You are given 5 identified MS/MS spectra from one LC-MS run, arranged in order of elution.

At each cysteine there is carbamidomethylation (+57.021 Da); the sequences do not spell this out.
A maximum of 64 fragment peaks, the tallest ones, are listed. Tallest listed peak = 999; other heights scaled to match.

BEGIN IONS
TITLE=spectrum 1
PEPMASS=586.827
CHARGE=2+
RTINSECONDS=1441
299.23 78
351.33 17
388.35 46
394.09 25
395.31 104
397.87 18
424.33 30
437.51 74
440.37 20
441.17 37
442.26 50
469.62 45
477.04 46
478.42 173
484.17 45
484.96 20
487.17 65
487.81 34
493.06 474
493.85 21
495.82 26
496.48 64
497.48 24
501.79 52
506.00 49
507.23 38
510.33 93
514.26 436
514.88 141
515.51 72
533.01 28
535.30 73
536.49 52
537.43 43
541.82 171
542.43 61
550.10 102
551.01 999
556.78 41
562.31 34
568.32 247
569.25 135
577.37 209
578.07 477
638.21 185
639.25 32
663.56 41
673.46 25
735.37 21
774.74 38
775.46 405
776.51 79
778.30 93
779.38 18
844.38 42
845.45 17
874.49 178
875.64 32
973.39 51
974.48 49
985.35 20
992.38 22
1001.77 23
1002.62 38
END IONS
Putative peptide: AVQVHQDTLR[Label:13C(6)] - high, 99%
Elemental formula: C43[13C]6H83N17O16
Labelled peaks:
m/z 395.31: y3
m/z 510.33: y4
m/z 638.21: y5
m/z 775.46: y6
m/z 874.49: y7
m/z 1002.62: y8
m/z 501.79: y8²⁺
m/z 299.23: b3
m/z 535.30: b5
m/z 778.30: b7
m/z 578.07: precursor-H2O²⁺
m/z 639.25: y5 M+1
m/z 776.51: y6 M+1
m/z 779.38: b7 M+1
m/z 875.64: y7 M+1

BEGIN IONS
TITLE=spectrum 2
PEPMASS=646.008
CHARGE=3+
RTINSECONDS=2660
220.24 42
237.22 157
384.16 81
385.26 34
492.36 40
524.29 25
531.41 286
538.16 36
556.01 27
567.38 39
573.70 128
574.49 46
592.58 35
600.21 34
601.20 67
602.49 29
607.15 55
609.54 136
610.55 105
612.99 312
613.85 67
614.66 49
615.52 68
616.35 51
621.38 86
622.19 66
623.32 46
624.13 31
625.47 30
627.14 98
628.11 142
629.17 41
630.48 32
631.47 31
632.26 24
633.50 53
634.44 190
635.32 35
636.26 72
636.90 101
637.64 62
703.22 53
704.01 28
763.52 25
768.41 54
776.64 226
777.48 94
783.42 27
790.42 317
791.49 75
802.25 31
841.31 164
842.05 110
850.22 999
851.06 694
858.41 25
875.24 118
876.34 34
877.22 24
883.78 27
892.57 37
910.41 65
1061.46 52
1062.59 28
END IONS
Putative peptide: VHFFTQDHK[Label:13C(6)]PSNPLEK[Label:13C(6)] - high, 99%
Elemental formula: C76[13C]12H130N24O25
Protein match: Protein phosphatase 1A (Ppm1a, P49443)
Taxon: Mus musculus
Labelled peaks:
m/z 492.36: y4
m/z 790.42: y7
m/z 1061.46: y9
m/z 850.22: y14²⁺
m/z 612.99: y15³⁺
m/z 237.22: b2
m/z 384.16: b3
m/z 875.24: b7
m/z 573.70: b9²⁺
m/z 892.57: b15²⁺
m/z 531.41: y9²⁺ or b4
m/z 791.49: y7 M+1
m/z 876.34: b7 M+1
m/z 1062.59: y9 M+1

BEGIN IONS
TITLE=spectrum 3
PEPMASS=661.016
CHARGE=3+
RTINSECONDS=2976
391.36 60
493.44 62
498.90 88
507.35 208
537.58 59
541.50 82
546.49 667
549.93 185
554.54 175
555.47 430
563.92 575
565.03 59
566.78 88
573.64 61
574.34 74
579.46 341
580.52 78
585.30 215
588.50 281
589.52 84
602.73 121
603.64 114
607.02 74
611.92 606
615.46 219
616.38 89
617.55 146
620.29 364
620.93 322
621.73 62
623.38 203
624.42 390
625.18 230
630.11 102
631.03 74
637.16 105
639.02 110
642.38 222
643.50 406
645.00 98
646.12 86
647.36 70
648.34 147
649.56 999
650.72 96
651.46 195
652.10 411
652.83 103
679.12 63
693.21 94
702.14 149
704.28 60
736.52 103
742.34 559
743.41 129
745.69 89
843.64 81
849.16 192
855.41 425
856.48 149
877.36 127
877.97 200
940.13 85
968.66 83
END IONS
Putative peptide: LNGPQDHNHLLYSTIPR[Label:13C(6)] - high, 99%
Elemental formula: C81[13C]6H135N27O26
Labelled peaks:
m/z 391.36: y3
m/z 579.46: y5
m/z 742.34: y6
m/z 855.41: y7
m/z 968.66: y8
m/z 679.12: y11²⁺
m/z 849.16: y14²⁺
m/z 877.36: y15²⁺
m/z 507.35: b9²⁺
m/z 563.92: b10²⁺
m/z 620.29: b11²⁺
m/z 702.14: b12²⁺
m/z 745.69: b13²⁺
m/z 736.52: y12²⁺ or b13-H2O²⁺
m/z 580.52: y5 M+1
m/z 743.41: y6 M+1
m/z 856.48: y7 M+1

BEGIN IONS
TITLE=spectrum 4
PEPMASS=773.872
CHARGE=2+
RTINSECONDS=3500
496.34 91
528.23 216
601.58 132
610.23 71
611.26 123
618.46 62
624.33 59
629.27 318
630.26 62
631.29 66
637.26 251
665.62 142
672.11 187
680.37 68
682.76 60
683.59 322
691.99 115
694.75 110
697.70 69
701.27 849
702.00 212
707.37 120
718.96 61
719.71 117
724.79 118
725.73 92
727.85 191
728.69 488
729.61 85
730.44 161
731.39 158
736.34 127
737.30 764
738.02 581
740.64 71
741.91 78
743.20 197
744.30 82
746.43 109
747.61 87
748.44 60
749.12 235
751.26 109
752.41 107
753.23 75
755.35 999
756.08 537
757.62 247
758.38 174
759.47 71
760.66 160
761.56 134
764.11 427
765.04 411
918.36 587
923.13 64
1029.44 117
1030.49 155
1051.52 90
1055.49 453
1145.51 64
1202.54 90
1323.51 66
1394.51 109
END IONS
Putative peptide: ASDAFHFFQSGQAK[Label:13C(6)] - high, 99%
Elemental formula: C64[13C]6H97N19O21
Protein match: Clustered mitochondria protein homolog (Cluh, Q5SW19)
Taxon: Mus musculus
Labelled peaks:
m/z 496.34: y5
m/z 624.33: y6
m/z 918.36: y8
m/z 1055.49: y9
m/z 528.23: y9²⁺
m/z 1202.54: y10
m/z 637.26: y11²⁺
m/z 694.75: y12²⁺
m/z 629.27: b6
m/z 923.13: b8
m/z 1051.52: b9
m/z 1323.51: b12
m/z 1394.51: b13
m/z 611.26: b6-H2O
m/z 630.26: b6 M+1

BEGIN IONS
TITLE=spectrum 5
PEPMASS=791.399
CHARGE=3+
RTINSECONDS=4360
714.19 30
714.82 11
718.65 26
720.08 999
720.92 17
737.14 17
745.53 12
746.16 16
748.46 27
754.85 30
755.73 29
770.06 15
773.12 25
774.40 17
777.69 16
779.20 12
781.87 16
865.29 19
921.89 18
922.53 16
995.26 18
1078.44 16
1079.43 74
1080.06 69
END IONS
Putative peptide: DVPAFLQQSQSSGPGQAAVWHR[Label:13C(6)] - fairly high, 90%
Elemental formula: C98[13C]6H156N32O32
Protein match: 26S proteasome non-ATPase regulatory subunit 13 (Psmd13, Q9WVJ2)
Taxon: Mus musculus
Labelled peaks:
m/z 1079.43: y20²⁺
m/z 720.08: y20³⁺

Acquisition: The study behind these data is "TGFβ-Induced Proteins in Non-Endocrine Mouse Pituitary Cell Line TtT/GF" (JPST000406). The biological source of the sample is Mus musculus. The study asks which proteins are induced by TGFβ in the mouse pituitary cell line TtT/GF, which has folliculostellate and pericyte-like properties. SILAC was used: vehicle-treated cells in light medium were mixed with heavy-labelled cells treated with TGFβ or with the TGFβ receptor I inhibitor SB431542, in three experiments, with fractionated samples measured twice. Sample details: strain: TtT/GF; material: cultured cells; silac mix: vehicle (light) and SB431542 TGFβ receptor I inhibitor (heavy); fraction: fraction 16. Proteolytic enzyme: trypsin. Instrument | LTQ Orbitrap. The fragment scans are low resolution (about ±0.5 m/z).